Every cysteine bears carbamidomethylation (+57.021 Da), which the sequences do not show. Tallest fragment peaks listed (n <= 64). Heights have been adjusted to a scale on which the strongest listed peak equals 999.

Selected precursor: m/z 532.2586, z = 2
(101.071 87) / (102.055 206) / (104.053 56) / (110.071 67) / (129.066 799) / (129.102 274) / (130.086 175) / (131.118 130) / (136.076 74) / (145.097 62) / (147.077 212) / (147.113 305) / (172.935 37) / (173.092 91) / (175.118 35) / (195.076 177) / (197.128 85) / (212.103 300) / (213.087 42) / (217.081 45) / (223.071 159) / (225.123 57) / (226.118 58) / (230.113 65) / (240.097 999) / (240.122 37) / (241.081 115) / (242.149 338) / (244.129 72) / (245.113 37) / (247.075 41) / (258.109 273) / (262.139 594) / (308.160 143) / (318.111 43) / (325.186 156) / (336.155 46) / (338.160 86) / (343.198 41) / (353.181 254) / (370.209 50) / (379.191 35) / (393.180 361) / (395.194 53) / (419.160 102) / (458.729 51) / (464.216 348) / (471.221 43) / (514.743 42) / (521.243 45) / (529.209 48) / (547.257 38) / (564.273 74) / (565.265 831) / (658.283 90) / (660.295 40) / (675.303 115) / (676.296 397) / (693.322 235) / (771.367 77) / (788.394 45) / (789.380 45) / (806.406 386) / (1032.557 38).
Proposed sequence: EQLQTAMDK
Chance of being right: 99%
Mods: none; Monoisotopic mass: 1062.5016 Da; Error: +1.0 ppm; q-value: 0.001; Precursor neutral mass: 1062.503 Da; Stretches of unproven order: E1-Q2
Marked peaks:
- imm. Q, 101.071
- a1, 102.055
- imm. M, 104.053
- y1-18, 129.102
- y1-17, 130.086
- int. TA-28, 145.097
- y1, 147.113
- int. TA, 173.092
- a2, 230.113
- b2-18, 240.097
- b2-17, 241.081
- int. QL, 242.149
- y2-18, 244.129
- y2-17, 245.113
- int. MD, 247.075
- b2, 258.109
- y2, 262.139
- int. AMD, 318.111
- y6-18^2, 338.160
- a3, 343.198
- b3-18, 353.181
- int. QLQ, 370.209
- y3, 393.180
- y7-17^2, 395.194
- int. TAMD, 419.160
- y8-18^2, 458.729
- y4, 464.216
- y5-18, 547.257
- y5, 565.265
- y6-17, 676.296
- y6, 693.322
- y7-18, 788.394
- y7-17, 789.380
- y7, 806.406

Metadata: Taxon: Salmo salar. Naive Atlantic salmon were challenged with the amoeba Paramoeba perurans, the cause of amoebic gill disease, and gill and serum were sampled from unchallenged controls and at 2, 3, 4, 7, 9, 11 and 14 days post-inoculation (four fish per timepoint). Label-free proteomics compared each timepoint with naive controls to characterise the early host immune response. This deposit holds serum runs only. The sample: material: blood serum. Protease used: trypsin. Instrument: Q Exactive, HCD.